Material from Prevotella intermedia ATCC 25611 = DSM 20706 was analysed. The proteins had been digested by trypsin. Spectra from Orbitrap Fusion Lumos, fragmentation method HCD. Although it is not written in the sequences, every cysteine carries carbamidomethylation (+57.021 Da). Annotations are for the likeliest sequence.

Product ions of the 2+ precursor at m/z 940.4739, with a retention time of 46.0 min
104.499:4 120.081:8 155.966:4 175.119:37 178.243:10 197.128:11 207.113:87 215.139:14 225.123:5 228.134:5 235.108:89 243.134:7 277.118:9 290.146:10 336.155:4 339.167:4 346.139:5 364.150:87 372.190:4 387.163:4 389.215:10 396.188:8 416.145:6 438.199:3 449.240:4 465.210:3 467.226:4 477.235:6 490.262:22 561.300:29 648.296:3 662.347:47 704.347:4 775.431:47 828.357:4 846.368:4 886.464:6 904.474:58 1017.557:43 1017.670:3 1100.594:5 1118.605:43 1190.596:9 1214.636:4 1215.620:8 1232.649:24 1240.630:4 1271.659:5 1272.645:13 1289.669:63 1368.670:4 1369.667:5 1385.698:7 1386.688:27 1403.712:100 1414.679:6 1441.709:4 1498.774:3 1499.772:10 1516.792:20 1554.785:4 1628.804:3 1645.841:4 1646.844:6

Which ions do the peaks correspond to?
175.119 y1; 290.146 y2; 389.215 y3; 490.262 y4; 561.300 y5; 662.347 y6; 775.431 y7; 904.474 y8; 1017.557 y9; 1118.605 y10; 1232.649 y11; 1289.669 y12; 1403.712 y13; 1516.792 y14; 1645.841 y15; 235.108 b2; 364.150 b3; 477.235 b4; 648.296 b6; 372.190 y3-NH3; 886.464 y8-H2O; 1100.594 y10-H2O; 1214.636 y11-H2O; 1215.620 y11-NH3; 1271.659 y12-H2O; 1272.645 y12-NH3; 1385.698 y13-H2O; 1386.688 y13-NH3; 1498.774 y14-H2O; 1499.772 y14-NH3; 1628.804 y15-NH3; 346.139 b3-H2O; 846.368 b8-NH3; 207.113 a2; 336.155 a3; 449.240 a4; 197.128 int. TL-H2O; 215.139 int. TL; 225.123 int. EI-H2O; 228.134 int. IN; 243.134 int. EI; 277.118 int. FE; 387.163 int. NGNT; 120.081 Imm-F; 1646.844 y15 iso1

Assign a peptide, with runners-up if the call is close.
  SFEINGNTLELTATVDR	0.99

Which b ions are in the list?
b2, b3, b4 and b6.

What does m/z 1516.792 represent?
It is y14 at m/z 1516.792: the last 14 residues (INGNTLELTATVDR), charge 1+.